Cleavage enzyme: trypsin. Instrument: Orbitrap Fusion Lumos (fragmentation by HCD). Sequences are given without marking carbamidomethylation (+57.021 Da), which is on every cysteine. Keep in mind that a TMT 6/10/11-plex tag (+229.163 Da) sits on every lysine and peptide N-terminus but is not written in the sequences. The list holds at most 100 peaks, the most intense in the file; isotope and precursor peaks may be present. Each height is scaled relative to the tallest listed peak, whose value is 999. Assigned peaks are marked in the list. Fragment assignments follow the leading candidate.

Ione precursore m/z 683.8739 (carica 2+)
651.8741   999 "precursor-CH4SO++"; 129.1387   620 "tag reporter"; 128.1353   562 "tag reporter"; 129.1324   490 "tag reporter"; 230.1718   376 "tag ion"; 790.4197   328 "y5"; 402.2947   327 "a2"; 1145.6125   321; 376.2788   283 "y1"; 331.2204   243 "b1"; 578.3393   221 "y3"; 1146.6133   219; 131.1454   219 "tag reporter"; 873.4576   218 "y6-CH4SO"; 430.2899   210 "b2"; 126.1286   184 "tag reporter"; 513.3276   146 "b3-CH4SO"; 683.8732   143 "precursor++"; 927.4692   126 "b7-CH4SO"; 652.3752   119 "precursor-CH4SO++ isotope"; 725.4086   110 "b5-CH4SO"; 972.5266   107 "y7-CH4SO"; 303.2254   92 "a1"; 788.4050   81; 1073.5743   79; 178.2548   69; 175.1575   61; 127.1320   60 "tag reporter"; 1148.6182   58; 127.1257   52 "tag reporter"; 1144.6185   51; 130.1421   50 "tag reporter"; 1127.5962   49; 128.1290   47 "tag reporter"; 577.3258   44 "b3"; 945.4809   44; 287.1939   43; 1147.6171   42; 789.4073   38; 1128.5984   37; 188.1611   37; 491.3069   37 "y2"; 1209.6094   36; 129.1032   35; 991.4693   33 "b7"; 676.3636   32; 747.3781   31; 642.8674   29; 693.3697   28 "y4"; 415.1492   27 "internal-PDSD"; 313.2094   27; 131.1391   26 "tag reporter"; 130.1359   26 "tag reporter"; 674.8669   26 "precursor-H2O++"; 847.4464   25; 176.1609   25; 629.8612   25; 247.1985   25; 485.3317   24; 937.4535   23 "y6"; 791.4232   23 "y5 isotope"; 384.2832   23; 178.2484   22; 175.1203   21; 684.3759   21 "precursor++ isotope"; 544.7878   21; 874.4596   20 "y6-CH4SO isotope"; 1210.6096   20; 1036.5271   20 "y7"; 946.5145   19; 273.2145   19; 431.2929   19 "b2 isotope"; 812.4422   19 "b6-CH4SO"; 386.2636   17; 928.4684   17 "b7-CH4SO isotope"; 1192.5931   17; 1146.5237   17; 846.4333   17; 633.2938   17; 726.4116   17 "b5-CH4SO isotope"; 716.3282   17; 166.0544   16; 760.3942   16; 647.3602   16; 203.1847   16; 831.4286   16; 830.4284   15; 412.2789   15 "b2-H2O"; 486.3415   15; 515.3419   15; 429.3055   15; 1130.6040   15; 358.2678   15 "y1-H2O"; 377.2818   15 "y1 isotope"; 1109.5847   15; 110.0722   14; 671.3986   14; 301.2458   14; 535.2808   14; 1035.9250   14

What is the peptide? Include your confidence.
TVM[+15.9949]PDSDK 99%

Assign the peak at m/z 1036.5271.
That peak, m/z 1036.5271, is y7: the last 7 residues (VMPDSDK), charge 1+.

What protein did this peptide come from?
Molybdopterin oxidoreductase (Dhaf_3153, B8G1C3), residues 14 to 21.